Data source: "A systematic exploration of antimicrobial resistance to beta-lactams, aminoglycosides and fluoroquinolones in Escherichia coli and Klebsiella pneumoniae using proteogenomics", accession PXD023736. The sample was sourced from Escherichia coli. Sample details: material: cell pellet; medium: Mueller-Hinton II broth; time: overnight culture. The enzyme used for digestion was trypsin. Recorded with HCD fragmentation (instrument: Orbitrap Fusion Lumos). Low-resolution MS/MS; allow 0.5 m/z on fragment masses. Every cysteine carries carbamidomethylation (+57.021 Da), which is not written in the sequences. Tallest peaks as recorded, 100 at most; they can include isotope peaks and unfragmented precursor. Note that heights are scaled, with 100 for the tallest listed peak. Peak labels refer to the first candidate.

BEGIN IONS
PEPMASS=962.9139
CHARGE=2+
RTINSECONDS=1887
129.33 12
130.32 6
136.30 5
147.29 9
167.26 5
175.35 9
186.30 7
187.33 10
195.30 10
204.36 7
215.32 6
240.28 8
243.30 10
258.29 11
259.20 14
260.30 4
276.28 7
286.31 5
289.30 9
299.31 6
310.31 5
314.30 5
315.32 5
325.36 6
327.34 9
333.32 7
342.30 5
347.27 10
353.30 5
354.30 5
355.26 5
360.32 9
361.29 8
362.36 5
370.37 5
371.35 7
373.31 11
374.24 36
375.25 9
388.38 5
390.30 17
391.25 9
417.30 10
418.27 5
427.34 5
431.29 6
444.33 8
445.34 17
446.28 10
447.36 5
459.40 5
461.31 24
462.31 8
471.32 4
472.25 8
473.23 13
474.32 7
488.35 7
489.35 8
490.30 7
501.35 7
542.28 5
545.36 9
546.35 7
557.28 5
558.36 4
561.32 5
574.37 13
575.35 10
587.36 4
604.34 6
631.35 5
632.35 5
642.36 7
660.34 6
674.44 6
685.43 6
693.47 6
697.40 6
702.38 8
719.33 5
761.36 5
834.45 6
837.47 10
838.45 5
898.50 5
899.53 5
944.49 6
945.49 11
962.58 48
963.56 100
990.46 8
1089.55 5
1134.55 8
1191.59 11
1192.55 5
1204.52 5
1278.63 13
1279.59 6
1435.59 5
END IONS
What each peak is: y1-H2O at 129.33, y1 at 147.29, y2-H2O or b2-H2O at 258.29, b2-NH3 at 259.20, y3 at 333.32, y4-NH3 or b3-H2O at 373.31, b3-NH3 at 374.24, b3-NH3 isotope at 375.25, y4 at 390.30, b3 at 391.25, y5-NH3 at 444.33, y5 at 461.31, b4-H2O at 472.25, b4-NH3 at 473.23, b4 at 490.30, y10(2+) at 545.36, y6 at 574.37, b5-H2O at 632.35, y7-NH3 at 685.43, y7 at 702.38, y9 at 990.46, y10 at 1089.55, y11 at 1204.52, y13 at 1435.59
ID: QM[Oxidation]DVCADVCQQIAGGEK
Confidence in the match: confident, 98%
Alternatives: none in contention
Molecular formula: C75H125N23O30S3; Error: +0.4 ppm; Matched intensity: 29%; Protein: Phospho-2-dehydro-3-deoxyheptonate aldolase, Phe-sensitive (aroG, P0AB92); Protein positions: 278-294; Protein's organism: Escherichia coli; Neutral mass: 1923.813 Da